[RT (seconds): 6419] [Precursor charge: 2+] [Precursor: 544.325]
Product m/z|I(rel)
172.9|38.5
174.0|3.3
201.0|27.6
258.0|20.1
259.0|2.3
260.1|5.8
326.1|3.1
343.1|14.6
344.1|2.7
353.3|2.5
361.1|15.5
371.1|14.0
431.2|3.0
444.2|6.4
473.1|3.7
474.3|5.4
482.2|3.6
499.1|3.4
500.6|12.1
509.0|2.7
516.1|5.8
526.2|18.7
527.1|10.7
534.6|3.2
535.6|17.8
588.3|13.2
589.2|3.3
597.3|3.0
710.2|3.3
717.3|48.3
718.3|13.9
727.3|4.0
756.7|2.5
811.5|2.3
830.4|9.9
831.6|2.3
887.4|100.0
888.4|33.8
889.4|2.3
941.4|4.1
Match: SLGLENLTLK
Reliability: high, 99%
PTMs: none
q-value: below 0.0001
Species: Escherichia coli
Order not fixed by the main ion series: none
Ion assignments:
172.9 → a2
201.0 → b2
258.0 → b3
260.1 → y2
343.1 → a4 or y3-H2O
361.1 → y3
371.1 → b4
444.2 → y8^2+
474.3 → y4
482.2 → b5-H2O
500.6 → y9^2+
588.3 → y5
589.2 → y5 isotope
597.3 → b6-NH3
710.2 → b7-NH3
717.3 → y6
718.3 → y6 isotope
727.3 → b7
830.4 → y7
831.6 → y7 isotope
887.4 → y8
888.4 → y8 isotope
941.4 → b9

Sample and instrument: The biological source of the sample is Escherichia coli. Recorded for this sample: material: cells. The proteins underwent trypsin digestion. Spectra were recorded on LTQ Orbitrap Elite using CID fragmentation. MS2 resolution: low (0.5 m/z tolerance).